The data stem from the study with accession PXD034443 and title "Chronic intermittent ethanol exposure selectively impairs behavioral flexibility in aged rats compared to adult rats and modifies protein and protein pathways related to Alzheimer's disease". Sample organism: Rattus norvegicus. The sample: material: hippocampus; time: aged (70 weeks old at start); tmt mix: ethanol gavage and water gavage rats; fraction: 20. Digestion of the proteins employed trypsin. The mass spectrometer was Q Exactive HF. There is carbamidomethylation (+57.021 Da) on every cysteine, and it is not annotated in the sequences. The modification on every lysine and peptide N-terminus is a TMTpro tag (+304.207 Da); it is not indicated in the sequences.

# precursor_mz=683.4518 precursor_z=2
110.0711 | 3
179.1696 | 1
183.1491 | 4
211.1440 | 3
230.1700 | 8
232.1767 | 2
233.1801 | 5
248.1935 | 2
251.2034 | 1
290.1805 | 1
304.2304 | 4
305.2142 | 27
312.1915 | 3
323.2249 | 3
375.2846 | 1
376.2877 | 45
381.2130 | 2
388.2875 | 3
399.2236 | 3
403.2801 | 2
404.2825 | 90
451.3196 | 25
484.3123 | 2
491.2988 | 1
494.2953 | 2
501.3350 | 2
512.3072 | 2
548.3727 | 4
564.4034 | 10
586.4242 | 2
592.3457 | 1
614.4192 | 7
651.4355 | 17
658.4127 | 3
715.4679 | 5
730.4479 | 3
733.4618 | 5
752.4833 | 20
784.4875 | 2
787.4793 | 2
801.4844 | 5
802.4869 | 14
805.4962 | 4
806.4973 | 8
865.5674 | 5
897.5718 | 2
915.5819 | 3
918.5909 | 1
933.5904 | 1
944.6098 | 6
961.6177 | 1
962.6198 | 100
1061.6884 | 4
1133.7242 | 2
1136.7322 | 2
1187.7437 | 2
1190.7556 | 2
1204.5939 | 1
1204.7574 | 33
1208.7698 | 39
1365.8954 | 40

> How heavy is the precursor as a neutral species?
1364.889 Da, the result of (m/z minus 1.00728) times 2.

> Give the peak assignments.
451.3196 = y1 | 564.4034 = y2 | 651.4355 = y3 | 752.4833 = y4 | 865.5674 = y5 | 962.6198 = y6 | 404.2825 = b1 | 501.3350 = b2 | 614.4192 = b3 | 715.4679 = b4 | 915.5819 = b6 | 944.6098 = y6-H2O | 784.4875 = b5-H2O | 897.5718 = b6-H2O | 376.2877 = a1 | 586.4242 = a3 | 1365.8954 = prec | 183.1491 = internal PL-CO | 211.1440 = internal PL | 312.1915 = internal PLT | 399.2236 = internal PLTS | 512.3072 = internal PLTSL | 305.2142 = cleaved tag

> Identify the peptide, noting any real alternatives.
VPLTSLK [0.99]